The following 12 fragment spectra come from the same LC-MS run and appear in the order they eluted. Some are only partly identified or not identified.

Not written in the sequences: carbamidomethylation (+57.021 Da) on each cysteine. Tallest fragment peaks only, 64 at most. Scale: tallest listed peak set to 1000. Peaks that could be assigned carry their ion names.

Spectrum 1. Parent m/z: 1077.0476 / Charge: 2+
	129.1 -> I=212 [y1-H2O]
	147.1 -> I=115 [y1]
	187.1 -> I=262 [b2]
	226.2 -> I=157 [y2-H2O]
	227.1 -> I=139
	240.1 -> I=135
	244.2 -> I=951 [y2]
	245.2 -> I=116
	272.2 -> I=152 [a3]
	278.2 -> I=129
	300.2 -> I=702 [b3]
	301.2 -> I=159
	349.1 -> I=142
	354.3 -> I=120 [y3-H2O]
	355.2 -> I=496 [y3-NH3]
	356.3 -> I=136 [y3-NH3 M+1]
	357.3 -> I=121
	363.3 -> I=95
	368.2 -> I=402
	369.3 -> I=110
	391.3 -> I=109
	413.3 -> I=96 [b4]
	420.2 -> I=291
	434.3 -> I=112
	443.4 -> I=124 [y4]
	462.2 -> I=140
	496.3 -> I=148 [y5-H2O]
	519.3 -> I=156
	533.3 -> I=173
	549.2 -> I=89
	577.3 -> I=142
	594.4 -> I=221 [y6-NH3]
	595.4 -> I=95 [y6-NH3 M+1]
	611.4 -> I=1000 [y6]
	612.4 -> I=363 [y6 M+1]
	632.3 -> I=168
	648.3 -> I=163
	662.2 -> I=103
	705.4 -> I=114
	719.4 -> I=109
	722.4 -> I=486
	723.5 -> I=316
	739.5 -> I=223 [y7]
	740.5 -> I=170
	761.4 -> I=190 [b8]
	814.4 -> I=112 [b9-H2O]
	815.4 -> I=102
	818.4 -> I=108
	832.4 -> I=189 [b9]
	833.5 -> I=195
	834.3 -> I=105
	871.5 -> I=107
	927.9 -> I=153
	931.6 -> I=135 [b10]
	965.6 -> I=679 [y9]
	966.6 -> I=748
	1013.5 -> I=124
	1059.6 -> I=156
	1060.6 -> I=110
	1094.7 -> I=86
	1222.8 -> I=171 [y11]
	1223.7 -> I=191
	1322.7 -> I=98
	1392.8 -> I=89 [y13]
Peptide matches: {"GEILGGM[+31.9898]AAVEQPEKPAAQPK": "high"}
Modifications: dioxidation on M7; Precursor neutral mass: 2152.081 Da; Order not shown by the fragments: G1-E2, G5-A8, E11-Q12, P13-E14, P16-A17, A18-Q19

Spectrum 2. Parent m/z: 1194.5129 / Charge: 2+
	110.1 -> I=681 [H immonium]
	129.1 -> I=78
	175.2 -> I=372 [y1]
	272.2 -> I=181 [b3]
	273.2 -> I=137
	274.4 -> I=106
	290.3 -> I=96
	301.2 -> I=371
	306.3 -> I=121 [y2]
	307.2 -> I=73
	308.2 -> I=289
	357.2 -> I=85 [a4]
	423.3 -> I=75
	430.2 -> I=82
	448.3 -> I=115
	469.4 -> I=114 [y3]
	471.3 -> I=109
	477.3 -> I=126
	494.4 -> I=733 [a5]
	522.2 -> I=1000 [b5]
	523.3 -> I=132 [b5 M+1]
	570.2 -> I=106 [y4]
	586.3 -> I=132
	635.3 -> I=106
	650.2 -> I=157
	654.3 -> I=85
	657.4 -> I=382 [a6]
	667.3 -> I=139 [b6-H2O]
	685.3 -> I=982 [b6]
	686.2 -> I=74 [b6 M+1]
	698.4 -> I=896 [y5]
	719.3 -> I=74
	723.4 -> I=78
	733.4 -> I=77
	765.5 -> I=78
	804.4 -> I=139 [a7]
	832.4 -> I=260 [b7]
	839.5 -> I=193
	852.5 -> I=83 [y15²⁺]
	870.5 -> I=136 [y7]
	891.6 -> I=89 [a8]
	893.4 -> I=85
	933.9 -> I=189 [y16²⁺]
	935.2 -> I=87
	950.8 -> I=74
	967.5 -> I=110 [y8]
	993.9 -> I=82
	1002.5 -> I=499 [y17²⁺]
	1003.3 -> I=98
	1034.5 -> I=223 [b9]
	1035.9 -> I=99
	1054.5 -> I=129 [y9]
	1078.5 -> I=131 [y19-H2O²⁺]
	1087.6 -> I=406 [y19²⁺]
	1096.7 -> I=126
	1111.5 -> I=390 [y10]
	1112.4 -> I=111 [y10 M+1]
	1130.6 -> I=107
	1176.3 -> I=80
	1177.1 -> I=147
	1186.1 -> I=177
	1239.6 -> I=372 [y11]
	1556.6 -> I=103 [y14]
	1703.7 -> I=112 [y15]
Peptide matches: {"VDGLHYFSDDKGSD[-18.0106]GDQTYMR": "moderate", "VDGLHYFSDDKGS[-18.0106]DGDQTYMR": "very low", "VDGLHYFSDDKGSDGD[-18.0106]QTYMR": "very low"}
Same sequence; the site is what is uncertain.
Precursor neutral mass: 2387.011 Da

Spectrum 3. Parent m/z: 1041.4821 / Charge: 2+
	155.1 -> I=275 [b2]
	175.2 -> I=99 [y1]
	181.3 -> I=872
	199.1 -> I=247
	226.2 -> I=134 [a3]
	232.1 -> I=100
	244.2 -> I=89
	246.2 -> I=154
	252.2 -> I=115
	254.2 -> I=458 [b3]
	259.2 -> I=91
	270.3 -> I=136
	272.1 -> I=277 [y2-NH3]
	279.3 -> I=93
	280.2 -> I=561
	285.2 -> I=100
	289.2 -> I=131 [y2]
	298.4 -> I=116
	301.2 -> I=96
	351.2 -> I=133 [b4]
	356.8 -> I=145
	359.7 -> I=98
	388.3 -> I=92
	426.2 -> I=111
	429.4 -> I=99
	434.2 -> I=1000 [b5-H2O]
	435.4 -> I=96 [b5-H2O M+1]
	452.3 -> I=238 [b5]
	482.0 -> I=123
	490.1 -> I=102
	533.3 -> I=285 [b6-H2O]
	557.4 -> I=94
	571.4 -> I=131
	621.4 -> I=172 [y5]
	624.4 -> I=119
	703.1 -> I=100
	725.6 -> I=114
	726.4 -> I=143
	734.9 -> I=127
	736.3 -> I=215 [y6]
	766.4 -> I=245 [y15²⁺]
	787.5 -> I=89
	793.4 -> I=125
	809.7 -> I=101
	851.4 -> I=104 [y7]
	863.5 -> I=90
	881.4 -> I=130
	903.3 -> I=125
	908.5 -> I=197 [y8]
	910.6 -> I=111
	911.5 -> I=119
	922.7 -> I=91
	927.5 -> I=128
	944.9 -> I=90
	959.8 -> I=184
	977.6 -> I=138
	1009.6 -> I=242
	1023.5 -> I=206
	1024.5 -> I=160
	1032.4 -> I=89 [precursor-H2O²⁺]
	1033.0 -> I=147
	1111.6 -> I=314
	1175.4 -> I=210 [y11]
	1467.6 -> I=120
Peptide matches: {"[+26.0157]-AGVPTVPGSDGPLGDDM[+15.9949]NANR": "high"}
Modifications: an acetaldehyde adduct on the N-terminus and oxidation on M17; Precursor neutral mass: 2080.950 Da; Order not shown by the fragments: A1-G2, P7-D10, G11-L13, M17-A19

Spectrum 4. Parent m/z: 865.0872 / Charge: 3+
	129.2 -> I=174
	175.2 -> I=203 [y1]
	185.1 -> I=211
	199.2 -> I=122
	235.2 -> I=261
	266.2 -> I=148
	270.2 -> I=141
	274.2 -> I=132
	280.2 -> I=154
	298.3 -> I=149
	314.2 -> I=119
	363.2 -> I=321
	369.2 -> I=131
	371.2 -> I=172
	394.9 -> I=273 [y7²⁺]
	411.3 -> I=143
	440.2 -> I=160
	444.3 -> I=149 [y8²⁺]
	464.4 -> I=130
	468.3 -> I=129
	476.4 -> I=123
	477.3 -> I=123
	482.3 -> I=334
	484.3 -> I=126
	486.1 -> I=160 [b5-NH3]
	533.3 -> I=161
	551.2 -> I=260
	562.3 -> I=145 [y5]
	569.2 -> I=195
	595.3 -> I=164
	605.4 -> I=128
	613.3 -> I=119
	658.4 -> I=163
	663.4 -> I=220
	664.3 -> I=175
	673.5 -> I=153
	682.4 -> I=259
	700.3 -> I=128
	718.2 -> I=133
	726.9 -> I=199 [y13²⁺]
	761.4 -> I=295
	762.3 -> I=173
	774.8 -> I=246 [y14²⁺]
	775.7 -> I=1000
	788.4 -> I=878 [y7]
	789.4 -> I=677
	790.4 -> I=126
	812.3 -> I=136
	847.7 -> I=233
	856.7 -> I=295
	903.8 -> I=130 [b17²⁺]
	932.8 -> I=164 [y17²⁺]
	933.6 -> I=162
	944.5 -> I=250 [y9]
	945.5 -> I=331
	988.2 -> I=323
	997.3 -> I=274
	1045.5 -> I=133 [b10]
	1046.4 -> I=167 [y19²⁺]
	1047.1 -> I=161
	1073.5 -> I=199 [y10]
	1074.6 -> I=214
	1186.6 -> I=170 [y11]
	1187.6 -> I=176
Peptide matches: {"NN[+0.9840]GSEVQSLDPHKIEGVPESNVSR": "low", "NNGSEVQSLDPHKIEGVPESN[+0.9840]VSR": "very low", "NNGSEVQ[+0.9840]SLDPHKIEGVPESNVSR": "very low", "N[+0.9840]NGSEVQSLDPHKIEGVPESNVSR": "very low"}
Same sequence; the site is what is uncertain.
Precursor neutral mass: 2592.240 Da

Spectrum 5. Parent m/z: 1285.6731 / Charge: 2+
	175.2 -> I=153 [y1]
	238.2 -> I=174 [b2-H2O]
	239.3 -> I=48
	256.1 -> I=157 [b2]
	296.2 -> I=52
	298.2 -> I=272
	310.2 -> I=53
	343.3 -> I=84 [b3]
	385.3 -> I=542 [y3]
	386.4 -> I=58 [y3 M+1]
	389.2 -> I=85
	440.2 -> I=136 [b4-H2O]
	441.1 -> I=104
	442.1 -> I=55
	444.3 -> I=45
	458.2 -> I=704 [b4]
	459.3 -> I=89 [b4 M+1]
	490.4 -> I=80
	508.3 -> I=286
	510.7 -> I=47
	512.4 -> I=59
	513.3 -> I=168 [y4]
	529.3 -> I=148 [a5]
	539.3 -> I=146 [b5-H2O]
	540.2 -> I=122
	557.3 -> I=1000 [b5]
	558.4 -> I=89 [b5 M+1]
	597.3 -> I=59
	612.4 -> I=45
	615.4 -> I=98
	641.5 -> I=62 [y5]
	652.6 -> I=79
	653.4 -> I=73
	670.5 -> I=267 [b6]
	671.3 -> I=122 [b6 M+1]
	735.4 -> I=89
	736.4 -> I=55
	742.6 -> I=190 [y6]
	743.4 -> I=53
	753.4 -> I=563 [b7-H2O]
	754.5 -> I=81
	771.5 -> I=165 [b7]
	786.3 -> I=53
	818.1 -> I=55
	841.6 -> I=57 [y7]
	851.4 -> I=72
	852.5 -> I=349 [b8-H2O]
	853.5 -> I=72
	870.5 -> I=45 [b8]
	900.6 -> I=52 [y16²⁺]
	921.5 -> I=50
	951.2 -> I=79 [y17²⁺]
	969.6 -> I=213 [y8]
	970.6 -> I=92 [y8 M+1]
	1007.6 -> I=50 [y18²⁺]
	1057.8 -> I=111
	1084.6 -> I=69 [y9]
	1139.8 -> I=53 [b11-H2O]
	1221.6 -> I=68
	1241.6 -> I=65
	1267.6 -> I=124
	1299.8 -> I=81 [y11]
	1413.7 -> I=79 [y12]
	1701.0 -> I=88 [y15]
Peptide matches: {"[+42.0106]-VNSDVLTVSTVNSQDQVTQKPLR": "high"}
Modifications: acetylation on the N-terminus; Precursor neutral mass: 2569.332 Da; Order not shown by the fragments: V1-N2, S9-V11, S13-Q14, P21-L22

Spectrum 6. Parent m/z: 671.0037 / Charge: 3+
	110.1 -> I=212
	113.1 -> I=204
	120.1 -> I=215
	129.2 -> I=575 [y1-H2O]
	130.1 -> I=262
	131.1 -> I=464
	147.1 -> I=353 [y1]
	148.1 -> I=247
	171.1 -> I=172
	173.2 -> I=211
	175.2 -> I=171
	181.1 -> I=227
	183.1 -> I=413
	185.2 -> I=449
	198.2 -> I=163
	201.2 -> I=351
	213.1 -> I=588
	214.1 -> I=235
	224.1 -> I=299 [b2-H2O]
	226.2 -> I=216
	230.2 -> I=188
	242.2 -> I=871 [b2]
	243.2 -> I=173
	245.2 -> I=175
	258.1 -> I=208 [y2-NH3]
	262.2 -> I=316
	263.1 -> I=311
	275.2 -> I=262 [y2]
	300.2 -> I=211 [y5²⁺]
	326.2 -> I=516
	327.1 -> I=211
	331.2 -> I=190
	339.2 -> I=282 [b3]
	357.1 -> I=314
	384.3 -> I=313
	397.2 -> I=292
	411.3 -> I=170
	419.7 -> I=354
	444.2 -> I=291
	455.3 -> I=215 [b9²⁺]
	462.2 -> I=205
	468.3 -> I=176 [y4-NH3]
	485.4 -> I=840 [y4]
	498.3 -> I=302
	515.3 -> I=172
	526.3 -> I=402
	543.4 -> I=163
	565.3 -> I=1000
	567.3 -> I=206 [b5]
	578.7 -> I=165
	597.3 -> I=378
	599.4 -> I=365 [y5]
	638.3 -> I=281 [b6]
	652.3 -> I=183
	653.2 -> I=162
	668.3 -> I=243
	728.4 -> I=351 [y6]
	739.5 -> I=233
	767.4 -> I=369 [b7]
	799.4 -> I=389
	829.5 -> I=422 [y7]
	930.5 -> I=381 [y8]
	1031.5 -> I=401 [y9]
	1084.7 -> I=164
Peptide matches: {"[+42.0106]-AQPDLAEAAATTTENPLQK": "moderate"}
Precursor neutral mass: 2009.989 Da

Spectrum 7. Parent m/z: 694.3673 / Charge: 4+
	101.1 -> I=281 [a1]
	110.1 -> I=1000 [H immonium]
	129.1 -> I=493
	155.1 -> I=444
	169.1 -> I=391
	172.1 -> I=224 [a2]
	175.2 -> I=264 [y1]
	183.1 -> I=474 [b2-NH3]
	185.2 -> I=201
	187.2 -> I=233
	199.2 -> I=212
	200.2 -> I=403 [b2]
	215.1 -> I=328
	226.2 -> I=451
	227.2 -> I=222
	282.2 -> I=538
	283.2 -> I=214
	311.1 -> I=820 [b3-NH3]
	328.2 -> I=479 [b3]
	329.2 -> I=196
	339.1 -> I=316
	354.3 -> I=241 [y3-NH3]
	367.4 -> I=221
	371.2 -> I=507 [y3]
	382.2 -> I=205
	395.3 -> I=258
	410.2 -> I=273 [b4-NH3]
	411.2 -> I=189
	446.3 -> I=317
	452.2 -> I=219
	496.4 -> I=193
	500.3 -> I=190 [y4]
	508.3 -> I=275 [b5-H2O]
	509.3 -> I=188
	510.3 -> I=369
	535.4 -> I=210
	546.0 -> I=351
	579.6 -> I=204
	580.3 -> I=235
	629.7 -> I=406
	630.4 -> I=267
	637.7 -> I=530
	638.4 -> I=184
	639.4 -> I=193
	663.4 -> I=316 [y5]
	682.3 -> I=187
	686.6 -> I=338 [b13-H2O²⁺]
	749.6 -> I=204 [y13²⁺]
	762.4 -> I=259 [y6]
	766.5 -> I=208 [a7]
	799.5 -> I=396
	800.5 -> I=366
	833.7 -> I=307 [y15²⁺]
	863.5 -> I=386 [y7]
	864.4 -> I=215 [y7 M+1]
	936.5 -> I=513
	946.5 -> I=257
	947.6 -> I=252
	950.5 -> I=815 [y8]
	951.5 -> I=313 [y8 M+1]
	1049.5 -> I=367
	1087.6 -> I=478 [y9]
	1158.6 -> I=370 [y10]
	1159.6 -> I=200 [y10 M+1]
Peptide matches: {"QAQVVMHDQAPALIIAHSTVYEPVR isolated at M+1": "very high"}
Modifications: none; Precursor neutral mass: 2773.440 Da (M+1 peak); Order not shown by the fragments: Q1-A2, V4-A10, P11-A12, P23-V24

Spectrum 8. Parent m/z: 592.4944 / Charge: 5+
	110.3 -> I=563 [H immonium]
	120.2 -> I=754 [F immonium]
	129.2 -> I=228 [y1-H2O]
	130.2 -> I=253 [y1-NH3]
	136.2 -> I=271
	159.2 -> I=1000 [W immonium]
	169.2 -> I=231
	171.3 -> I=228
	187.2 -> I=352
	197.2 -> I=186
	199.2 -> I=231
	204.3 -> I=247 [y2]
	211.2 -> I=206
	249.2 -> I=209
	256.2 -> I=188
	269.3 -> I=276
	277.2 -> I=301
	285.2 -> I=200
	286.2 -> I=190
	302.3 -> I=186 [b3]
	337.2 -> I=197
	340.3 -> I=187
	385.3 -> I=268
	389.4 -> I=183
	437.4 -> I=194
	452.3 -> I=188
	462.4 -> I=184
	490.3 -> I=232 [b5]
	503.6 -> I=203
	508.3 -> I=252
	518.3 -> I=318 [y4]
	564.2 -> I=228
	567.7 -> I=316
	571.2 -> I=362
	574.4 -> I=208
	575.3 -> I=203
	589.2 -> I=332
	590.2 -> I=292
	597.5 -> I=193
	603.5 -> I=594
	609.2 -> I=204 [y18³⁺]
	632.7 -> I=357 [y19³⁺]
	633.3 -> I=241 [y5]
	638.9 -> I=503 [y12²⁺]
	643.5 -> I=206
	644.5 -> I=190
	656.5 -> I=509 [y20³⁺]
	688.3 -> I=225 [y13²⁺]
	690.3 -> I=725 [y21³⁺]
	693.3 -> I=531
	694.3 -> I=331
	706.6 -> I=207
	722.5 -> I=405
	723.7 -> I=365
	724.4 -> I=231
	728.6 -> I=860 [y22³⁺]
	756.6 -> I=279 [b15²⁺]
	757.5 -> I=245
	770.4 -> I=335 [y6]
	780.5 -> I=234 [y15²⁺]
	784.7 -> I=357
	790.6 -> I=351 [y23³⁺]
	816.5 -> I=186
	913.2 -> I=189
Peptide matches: {"FGPTSVWDTAAGHAIAVAAGAHVHDWQGK isolated at M+1": "very high"}
Modifications: none; Precursor neutral mass: 2957.436 Da (M+1 peak); Order not shown by the fragments: F1-P3, T4-S5, G12-A14, A18-V23, W26-Q27, G28-K29

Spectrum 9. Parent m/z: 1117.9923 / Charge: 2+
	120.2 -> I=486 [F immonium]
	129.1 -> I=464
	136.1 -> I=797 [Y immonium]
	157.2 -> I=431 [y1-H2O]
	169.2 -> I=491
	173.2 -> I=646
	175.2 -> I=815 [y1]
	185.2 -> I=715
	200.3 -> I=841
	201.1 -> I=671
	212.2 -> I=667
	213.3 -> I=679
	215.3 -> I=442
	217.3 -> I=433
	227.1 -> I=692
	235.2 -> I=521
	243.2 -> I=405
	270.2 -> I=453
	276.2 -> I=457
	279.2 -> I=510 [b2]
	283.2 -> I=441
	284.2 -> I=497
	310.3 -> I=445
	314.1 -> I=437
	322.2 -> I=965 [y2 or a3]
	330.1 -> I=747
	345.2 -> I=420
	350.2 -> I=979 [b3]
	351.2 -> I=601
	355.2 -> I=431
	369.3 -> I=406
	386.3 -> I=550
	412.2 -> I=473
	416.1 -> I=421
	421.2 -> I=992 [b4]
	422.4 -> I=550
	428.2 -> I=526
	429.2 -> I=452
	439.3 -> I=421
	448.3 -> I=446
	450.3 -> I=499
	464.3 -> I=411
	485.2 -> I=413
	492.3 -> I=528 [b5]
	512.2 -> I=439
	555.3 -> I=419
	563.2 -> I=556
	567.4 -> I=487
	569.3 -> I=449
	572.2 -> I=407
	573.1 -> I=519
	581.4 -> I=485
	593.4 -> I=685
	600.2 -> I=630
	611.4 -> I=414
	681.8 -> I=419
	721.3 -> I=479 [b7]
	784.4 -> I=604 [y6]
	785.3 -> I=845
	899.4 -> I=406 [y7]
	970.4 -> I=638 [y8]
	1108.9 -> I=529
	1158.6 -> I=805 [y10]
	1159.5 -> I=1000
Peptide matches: {"DYAAAQTIEIGMADMSEDFR isolated at M+1": "very high"}
Modifications: none; Precursor neutral mass: 2233.970 Da (M+1 peak); Order not shown by the fragments: D1-Y2, Q6-T7, I8-I10, G11-M12, M15-F19

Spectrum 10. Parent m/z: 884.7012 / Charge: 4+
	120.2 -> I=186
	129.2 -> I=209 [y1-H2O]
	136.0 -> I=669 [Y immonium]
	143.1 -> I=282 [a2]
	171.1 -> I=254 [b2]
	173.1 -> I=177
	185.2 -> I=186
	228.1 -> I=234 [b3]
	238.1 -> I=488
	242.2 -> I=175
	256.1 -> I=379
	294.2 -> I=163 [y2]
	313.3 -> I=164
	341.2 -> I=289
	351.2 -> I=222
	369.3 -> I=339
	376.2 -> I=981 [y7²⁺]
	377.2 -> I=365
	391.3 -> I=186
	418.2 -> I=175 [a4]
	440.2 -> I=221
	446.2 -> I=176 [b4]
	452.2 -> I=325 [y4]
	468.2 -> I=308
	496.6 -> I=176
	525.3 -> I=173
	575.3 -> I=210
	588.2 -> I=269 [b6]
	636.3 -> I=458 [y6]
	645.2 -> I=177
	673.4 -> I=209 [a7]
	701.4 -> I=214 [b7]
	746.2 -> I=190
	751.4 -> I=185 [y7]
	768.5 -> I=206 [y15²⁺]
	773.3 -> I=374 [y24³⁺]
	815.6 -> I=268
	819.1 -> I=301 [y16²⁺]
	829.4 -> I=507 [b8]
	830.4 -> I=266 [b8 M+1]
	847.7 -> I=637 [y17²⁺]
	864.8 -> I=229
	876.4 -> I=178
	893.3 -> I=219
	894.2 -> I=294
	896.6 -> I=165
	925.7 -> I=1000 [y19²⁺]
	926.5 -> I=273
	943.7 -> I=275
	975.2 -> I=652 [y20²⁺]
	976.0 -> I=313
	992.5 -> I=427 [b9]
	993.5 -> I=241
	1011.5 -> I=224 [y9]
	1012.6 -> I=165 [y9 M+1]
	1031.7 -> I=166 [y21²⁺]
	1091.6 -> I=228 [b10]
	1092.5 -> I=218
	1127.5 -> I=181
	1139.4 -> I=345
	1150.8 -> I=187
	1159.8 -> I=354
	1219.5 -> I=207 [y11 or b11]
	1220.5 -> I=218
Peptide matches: {"AVGW[+31.9898]AALQYVQPGTIVGVGTGSTAAHFIDALGTM[+15.9949]K": "high"}
Modifications: dioxidation on W4 and oxidation on M34; Precursor neutral mass: 3534.776 Da; Order not shown by the fragments: A1-V2, P12-T14, G17-V18, G21-H26, F27-I28, A30-L31, G32-T33, M34-K35

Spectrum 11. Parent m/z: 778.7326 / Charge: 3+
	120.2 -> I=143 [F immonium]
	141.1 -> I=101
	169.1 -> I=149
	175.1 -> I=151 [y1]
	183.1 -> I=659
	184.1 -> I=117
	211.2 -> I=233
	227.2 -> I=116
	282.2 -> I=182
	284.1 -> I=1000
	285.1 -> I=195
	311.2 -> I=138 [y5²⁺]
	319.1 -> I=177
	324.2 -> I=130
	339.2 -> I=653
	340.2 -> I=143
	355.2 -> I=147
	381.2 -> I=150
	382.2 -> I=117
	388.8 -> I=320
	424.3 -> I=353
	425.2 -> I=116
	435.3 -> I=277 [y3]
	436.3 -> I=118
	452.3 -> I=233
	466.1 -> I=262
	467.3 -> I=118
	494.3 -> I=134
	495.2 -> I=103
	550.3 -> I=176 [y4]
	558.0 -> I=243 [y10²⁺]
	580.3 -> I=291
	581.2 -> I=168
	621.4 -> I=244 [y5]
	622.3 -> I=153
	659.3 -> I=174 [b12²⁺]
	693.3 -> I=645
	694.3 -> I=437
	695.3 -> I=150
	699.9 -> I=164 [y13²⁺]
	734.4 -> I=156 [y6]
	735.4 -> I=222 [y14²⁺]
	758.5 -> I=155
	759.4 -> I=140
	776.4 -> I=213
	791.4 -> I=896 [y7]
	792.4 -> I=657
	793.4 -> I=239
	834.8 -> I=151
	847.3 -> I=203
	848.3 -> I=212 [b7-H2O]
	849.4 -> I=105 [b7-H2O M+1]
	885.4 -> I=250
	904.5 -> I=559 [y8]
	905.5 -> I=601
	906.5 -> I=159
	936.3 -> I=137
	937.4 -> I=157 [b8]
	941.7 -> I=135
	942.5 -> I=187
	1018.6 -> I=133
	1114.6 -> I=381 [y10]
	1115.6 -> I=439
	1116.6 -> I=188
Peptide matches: {"[+43.0058]-M[+15.9949]FENITAAPADPILGLADLFR": "moderate"}
Precursor neutral mass: 2333.176 Da

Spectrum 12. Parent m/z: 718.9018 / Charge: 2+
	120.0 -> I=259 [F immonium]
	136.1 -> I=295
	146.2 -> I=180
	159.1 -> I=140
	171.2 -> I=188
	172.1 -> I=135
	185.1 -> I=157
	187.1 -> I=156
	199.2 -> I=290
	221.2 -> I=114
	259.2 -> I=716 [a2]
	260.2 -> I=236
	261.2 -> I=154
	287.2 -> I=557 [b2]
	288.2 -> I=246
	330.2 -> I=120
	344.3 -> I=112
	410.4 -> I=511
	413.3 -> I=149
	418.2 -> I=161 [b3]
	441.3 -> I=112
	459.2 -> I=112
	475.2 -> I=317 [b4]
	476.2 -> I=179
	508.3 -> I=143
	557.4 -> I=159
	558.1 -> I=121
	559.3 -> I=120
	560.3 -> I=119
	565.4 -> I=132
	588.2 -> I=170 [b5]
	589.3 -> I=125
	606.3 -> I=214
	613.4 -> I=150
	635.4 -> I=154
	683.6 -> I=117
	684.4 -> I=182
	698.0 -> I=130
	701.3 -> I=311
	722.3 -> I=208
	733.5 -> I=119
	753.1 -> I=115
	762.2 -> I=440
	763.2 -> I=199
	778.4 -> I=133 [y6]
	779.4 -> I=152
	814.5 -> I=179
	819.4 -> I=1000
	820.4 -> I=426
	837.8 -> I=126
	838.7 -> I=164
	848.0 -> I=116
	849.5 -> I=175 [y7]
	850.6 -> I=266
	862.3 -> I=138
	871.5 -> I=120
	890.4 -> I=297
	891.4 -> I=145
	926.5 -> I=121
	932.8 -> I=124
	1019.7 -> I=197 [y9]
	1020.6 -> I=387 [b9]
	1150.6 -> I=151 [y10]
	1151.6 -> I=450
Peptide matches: {"[+26.0157]-IFMGLATIFLER": "high"}
Modifications: an acetaldehyde adduct on the N-terminus; Precursor neutral mass: 1435.789 Da; Order not shown by the fragments: I1-F2, T7-F9, L10-R12

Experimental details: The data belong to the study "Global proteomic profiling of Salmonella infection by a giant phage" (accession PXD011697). Recorded for this sample: organism: Salmonella enterica serovar Typhimurium; material: cells; medium: M9CA medium with glucose. The digestion used trypsin. Analysis was carried out on Orbitrap Fusion Lumos. The fragment scans are low resolution (about ±0.5 m/z).